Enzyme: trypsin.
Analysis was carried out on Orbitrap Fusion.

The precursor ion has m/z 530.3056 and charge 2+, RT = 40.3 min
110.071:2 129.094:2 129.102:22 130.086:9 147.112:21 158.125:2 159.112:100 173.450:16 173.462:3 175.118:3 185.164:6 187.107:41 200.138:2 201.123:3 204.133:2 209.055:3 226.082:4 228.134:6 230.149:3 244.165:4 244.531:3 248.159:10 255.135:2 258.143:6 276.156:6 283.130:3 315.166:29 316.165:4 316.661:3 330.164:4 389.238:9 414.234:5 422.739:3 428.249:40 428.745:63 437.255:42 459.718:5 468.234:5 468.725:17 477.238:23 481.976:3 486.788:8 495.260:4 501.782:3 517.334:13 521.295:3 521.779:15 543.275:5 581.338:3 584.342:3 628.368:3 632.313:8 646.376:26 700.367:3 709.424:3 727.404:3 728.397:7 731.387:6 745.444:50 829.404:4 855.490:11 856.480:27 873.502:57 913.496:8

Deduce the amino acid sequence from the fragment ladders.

Precursor (2+) at m/z 530.3056: neutral mass 1058.597 Da.

With water plus a proton (19.018) as the starting point, the y ladder from the C-terminus reads:
y1 147.112: +128.094 = K
y2 276.156: +129.044 = E
y3 389.238: +113.082 = L/I
y4 517.334: +128.096 = K
y5 646.376: +129.042 = E
y6 745.444: +99.068 = V
y7 873.502: +128.058 = Q
Remaining mass between the last y ion and MH+: 186.10 = possibly S + V (order not shown)

b ladder as read from the N-terminus, with a proton (1.007) as the base:
b2 187.107: +186.100 = possibly S + V (order not shown)
b3 315.166: +128.059 = Q
b4 414.234: +99.068 = V
b5 543.275: +129.041 = E
b? 913.496: +370.221 = an unassigned stretch
End of the b ladder to MH+ - H2O: 128.10 = K

Sequence with mass gaps: <186.100>QVEKLEK. Read L as L or I.

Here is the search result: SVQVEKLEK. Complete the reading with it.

- SV: calculated 186.100, observed 186.100
Whole peptide: calculated 1058.597 Da, measured 1058.597.

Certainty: almost certain, 99%
Peak annotations: 147.112 y1, 276.156 y2, 389.238 y3, 517.334 y4, 646.376 y5, 745.444 y6, 873.502 y7, 437.255 y7++, 486.788 y8++, 187.107 b2, 315.166 b3, 414.234 b4, 543.275 b5, 913.496 b8, 129.102 y1-H2O, 130.086 y1-NH3, 258.143 y2-H2O, 628.368 y5-H2O, 855.490 y7-H2O, 856.480 y7-NH3, 428.249 y7-H2O++, 428.745 y7-NH3++, 159.112 a2, 521.295 precursor-H2O++, 200.138 internal VQ-CO, 228.134 internal VQ